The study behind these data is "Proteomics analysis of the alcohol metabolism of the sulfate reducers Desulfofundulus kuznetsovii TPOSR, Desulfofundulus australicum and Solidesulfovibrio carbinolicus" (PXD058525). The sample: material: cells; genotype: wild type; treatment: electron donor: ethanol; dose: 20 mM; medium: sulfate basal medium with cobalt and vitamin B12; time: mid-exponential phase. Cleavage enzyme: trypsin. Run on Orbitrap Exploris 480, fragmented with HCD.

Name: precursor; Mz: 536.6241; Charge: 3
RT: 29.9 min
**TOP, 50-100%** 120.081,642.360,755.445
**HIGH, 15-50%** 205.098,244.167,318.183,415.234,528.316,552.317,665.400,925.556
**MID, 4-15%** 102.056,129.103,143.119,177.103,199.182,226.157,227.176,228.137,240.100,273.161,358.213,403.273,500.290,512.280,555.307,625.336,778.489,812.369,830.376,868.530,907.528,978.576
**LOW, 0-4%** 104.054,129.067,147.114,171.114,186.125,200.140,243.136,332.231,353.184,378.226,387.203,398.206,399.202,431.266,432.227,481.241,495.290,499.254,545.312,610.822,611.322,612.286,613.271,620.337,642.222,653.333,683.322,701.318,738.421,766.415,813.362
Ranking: {"QQLEMAELLGYGKK": "99%"}
PTMs: none
Theoretical neutral mass: 1606.8389 Da
Precursor error: +7.2 ppm
Share of listed intensity explained: 20%
Bond coverage: 9 of 13
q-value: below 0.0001
Precursor neutral mass: 1606.850 Da
Peak identities:
102.056	immonium E
104.054	immonium M
129.103	y1-H2O
147.114	y1
240.100	b2-NH3
332.231	y3
353.184	b3-NH3
481.241	b4-H2O
495.290	y4
499.254	b4
552.317	y5
555.307	y10^2
610.822	y11-H2O^2
611.322	y11-NH3^2
612.286	b5-H2O
613.271	b5-NH3
665.400	y6
683.322	b6-H2O
778.489	y7
812.369	b7-H2O
813.362	b7-NH3
830.376	b7
907.528	y8
978.576	y9
Apparently also in the isolation window: FGILNIGNPK (2+, m/z 536.81): b2 205.098, y2 244.167, b3 318.183, y3 358.213, y4 415.234, b4 431.266, y5 528.316, b5 545.312, y6 642.360, y7 755.445, y8 868.530, y9 925.556